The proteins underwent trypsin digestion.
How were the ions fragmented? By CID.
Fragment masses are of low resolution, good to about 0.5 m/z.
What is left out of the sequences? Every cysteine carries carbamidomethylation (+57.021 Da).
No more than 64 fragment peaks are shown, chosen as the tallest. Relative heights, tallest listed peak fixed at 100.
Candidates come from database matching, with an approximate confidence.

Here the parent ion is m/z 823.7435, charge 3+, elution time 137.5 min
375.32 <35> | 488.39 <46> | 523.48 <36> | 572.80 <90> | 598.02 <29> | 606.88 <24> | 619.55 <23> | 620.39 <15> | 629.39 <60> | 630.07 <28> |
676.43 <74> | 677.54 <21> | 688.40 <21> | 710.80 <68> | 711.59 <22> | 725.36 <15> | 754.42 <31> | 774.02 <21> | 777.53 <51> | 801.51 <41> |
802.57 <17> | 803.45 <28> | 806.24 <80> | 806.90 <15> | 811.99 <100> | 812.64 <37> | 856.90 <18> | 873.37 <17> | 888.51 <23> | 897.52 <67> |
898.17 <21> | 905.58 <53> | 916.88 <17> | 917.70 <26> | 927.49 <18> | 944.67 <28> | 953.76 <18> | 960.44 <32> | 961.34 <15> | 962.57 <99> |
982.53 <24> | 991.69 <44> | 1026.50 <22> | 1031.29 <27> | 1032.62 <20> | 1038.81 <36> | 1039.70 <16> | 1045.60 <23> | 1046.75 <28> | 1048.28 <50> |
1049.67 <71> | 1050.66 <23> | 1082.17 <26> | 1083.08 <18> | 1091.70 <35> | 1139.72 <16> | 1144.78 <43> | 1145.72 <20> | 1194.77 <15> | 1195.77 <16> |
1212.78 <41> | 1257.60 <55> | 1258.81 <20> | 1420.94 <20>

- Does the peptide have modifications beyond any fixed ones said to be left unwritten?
  No, none.

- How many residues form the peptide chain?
  Length: 22 residues.

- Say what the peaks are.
  y3 (375.32) | y4 (488.39) | y11-H2O++ (598.02) | y11++ (606.88) | y5 (619.55) | b11++ (629.39) | y6 (676.43) | y6 iso1 (677.54) | b6 (688.40) | b12++ (710.80) | b13++ (754.42) | b14-H2O++ (774.02) | y7 (777.53) | b7 (801.51) | b7 iso1 (802.57) | b16++ (897.52) | y8 (905.58) | y9-H2O (944.67) | y9 (962.57) | y10-NH3 (1032.62) | b9 (1045.60) | b19++ (1048.28) | y10 (1049.67) | y10 iso1 (1050.66) | y20-H2O++ (1082.17) | y11 (1212.78) | b11 (1257.60)

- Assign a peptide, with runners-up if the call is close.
  1) CQSLQAIDEVLYSGQTGMLSLR (prob. 0.99)

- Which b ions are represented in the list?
  b6, b7, b9, b11, b12, b13, b16 and b19.

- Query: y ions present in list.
  y3, y4, y5, y6, y7, y8, y9, y10 and y11.